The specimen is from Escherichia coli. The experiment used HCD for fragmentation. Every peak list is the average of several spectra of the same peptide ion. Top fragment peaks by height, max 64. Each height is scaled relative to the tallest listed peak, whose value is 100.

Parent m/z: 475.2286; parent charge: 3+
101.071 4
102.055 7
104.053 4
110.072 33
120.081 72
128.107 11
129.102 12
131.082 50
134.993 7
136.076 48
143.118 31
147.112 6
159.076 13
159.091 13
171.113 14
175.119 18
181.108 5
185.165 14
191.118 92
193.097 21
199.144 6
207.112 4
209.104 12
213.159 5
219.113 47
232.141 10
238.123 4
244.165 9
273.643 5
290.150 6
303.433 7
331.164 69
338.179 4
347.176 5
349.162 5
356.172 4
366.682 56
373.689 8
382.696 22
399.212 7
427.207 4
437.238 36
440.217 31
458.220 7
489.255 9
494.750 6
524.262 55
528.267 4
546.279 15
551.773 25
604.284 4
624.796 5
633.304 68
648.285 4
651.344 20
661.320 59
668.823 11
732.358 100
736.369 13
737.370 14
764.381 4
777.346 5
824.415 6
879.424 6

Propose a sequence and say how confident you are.
#1 SAYNDIRDWQR	99%

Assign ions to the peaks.
y9(2+) (633.304) | a2 (131.082) | immonium Y (136.076) | y6(2+) (437.238) | y8(2+) (551.773) | y1 (175.119) | b2 (159.076) | immonium W (159.091) | y10(2+) (668.823) | y3 (489.255) | internal RDW (458.220) | y7(2+) (494.750) | y9-NH3(2+) (624.796) | y4 (604.284) | immonium Q (101.071)

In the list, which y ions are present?
y1, y3, y4, y6, y7, y8, y9 and y10.

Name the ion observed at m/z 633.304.
The ion at m/z 633.304 is y9(2+), corresponding to the last 9 residues (YNDIRDWQR), charge 2+.

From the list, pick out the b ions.
b2.